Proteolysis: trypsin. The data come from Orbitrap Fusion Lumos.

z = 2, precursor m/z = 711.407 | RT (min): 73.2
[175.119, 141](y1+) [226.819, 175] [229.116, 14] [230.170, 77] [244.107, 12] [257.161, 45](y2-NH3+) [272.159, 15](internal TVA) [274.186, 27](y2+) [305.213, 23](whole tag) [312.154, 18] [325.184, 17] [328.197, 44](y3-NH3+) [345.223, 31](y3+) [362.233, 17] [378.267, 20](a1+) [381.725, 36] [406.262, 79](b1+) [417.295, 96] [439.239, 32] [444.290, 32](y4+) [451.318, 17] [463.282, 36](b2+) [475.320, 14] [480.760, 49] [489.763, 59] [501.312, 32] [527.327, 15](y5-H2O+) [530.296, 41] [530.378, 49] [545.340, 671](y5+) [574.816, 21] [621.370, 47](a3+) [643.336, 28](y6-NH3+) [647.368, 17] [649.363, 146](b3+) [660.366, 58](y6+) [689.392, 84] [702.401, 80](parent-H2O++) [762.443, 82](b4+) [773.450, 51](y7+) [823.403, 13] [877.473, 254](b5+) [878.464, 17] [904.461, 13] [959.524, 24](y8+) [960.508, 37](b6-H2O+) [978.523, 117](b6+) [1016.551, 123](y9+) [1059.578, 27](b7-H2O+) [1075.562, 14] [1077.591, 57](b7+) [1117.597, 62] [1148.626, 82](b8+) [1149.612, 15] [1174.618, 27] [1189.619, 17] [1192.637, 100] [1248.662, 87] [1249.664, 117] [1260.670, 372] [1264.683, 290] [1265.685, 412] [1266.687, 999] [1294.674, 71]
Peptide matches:
- [+304.2071]-TGWLDTVAVR	firm, 99%
Modifications: a TMTpro tag on the N-terminus
Formula: C58[13C]7H105N15[15N]2O18
Matched intensity: 41%
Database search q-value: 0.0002
Observed mass: 1420.799 Da